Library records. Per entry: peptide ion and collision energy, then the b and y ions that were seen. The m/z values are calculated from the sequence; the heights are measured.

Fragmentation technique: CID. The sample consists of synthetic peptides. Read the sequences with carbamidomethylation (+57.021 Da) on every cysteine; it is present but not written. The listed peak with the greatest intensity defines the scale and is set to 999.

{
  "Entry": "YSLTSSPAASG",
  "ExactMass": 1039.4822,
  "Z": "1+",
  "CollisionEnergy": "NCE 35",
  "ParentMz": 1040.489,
  "mz_array": [402.198,465.234,489.230,552.266,576.262,639.298,677.310,736.351,790.394,807.388,877.426,878.425,965.457],
  "intensity_array": [699,30,210,20,90,100,150,20,190,140,30,569,999],
  "ann": ["y5","b4","y6","b5","y7","b6","y8","b7","y9","b8","y10","b9","b10"]
}

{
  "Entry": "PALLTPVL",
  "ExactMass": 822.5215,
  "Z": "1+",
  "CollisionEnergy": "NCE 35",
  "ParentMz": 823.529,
  "mz_array": [282.181,328.223,395.265,429.271,496.313,542.355,593.366,655.439,692.434],
  "intensity_array": [130,140,130,200,999,40,50,30,320],
  "ann": ["b3","y3","b4","y4","b5","y5","b6","y6","b7"]
}

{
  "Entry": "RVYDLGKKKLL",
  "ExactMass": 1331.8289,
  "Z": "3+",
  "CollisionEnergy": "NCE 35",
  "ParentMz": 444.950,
  "mz_array": [245.186,315.239,324.179,343.750,373.281,400.292,480.785,501.376,534.267,544.832,601.374,629.471,647.351,686.492,704.373,832.468],
  "intensity_array": [20,10,20,80,10,999,20,30,559,60,70,10,20,30,20,10],
  "ann": ["y2","y5++","b5++","y6++","y3","y7++","b8++","y4","b4","b9++","b10++","y5","b5","y6","b6","b7"]
}

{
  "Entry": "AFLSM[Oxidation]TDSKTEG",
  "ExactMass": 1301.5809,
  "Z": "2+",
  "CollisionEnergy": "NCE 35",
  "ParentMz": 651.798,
  "mz_array": [205.082,219.113,306.130,332.197,419.229,434.225,442.687,486.203,499.237,521.257,542.745,549.760,566.264,614.282,616.279,636.284,667.312,737.331,782.339,869.371,884.367,971.399,997.466,1084.483,1098.514],
  "intensity_array": [34,103,86,86,69,121,17,52,121,293,293,327,86,999,155,103,34,138,103,69,86,276,276,86,379],
  "ann": ["y2","b2","y3","b3","b4","y4","y8++","y9++","b9++","y5","y10++","b10++","b5","b11++","y11++","y6","b6","y7","b7","b8","y8","y9","b9","y10","b10"]
}

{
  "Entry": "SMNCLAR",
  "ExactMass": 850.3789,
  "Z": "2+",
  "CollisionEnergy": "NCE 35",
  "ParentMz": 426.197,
  "mz_array": [175.119,219.080,246.156,260.139,317.160,333.123,359.240,382.681,493.153,519.271,606.237,633.314,677.275],
  "intensity_array": [60,220,80,10,150,40,80,100,30,130,30,999,40],
  "ann": ["y1","b2","y2","y4++","y5++","b3","y3","y6++","b4","y4","b5","y5","b6"]
}

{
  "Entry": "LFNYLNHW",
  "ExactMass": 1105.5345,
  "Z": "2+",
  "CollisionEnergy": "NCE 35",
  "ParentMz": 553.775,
  "mz_array": [205.097,261.160,342.156,375.203,451.730,456.199,497.233,538.266,569.283,651.350,732.346,846.389,902.452,993.458],
  "intensity_array": [588,294,59,147,176,235,59,118,264,88,294,999,59,88],
  "ann": ["y1","b2","y2","b3","b7++","y3","y7++","b4","y4","b5","y5","y6","b7","y7"]
}

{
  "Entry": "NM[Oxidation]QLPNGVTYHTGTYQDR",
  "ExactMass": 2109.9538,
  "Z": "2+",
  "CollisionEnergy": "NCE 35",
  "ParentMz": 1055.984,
  "mz_array": [390.144,418.204,503.228,581.268,600.281,621.281,636.296,682.315,686.819,699.326,714.324,715.330,739.337,756.347,765.854,771.345,804.874,840.385,861.416,870.414,911.415,925.445,971.461,977.444,998.963,1134.525,1140.507,1241.555,1271.584,1372.631,1397.644,1429.653,1511.687,1608.740,1721.824,1821.823,1849.883,1936.849],
  "intensity_array": [204,68,204,136,91,45,45,45,45,68,91,23,500,45,45,68,386,636,159,68,45,68,204,454,114,91,386,568,182,91,477,68,23,999,68,45,23,227],
  "ann": ["b3","y3","b4","y4","b5","y10++","b11++","y5","b12++","y12++","b6","b13++","y6","y13++","b14++","b7","y14++","y7","y15++","b8","b16++","y16++","b9","y8","y17++","b10","y9","y10","b11","b12","y12","b13","y13","y14","y15","b16","y16","b17"]
}

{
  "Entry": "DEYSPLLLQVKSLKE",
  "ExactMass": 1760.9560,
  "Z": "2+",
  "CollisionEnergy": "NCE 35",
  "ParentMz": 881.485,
  "mz_array": [276.155,389.239,408.140,476.271,495.172,529.334,585.876,592.225,604.366,634.403,643.853,677.919,687.369,703.435,705.309,743.911,759.451,807.959,818.393,823.972,831.493,931.477,944.578,1057.662,1059.536,1158.604,1170.746,1267.798,1286.699,1354.830,1373.731,1486.815,1517.894],
  "intensity_array": [120,60,160,320,180,30,40,50,450,450,20,609,140,350,130,70,789,220,310,749,490,240,789,380,260,320,90,999,40,230,110,390,40],
  "ann": ["y2","y3","b3","y4","b4","y9++","y10++","b5","y5","y11++","b11++","y12++","b12++","y6","b6","b13++","y13++","b14++","b7","y14++","y7","b8","y8","y9","b9","b10","y10","y11","b11","y12","b12","b13","y13"]
}

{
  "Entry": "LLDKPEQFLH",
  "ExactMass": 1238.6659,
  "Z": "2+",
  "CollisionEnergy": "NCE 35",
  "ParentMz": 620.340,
  "mz_array": [227.175,269.161,342.202,385.695,416.229,449.743,470.297,486.263,507.256,542.805,544.288,563.798,567.350,673.330,696.393,770.383,824.451,898.478,971.520,1013.505,1084.604],
  "intensity_array": [82,71,176,24,59,259,59,35,447,12,59,212,35,35,71,999,106,106,129,259,681],
  "ann": ["b2","y2","b3","y6++","y3","y7++","b4","b8++","y8++","b9++","y4","y9++","b5","y5","b6","y6","b7","y7","b8","y8","b9"]
}

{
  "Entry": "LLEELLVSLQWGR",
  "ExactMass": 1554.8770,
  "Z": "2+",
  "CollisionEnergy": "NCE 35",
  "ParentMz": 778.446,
  "mz_array": [232.140,356.218,373.701,418.220,423.235,479.777,485.261,536.319,546.278,598.345,600.840,659.362,665.362,711.429,721.904,746.394,810.497,845.463,897.529,958.547,1010.613,1071.631,1138.672,1200.674,1324.751,1381.773],
  "intensity_array": [30,30,30,180,10,10,30,20,300,110,40,719,120,270,180,999,330,290,470,170,250,50,170,20,80,20],
  "ann": ["y2","b3","y6++","y3","y7++","y8++","b4","y9++","y4","b5","y10++","y5","y11++","b6","y12++","y6","b7","y7","b8","y8","b9","y9","b10","y10","b11","b12"]
}

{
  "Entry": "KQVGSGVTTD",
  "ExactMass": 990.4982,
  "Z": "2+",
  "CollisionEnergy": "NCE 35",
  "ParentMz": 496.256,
  "mz_array": [235.092,257.161,328.690,336.140,356.229,379.214,413.251,429.738,435.209,557.304,579.262,636.284,656.373,735.352,757.420,858.468],
  "intensity_array": [444,74,25,432,395,37,136,382,62,74,86,555,999,333,900,185],
  "ann": ["y2","b2","b7++","y3","b3","b8++","b4","b9++","y4","b6","y6","y7","b7","y8","b8","b9"]
}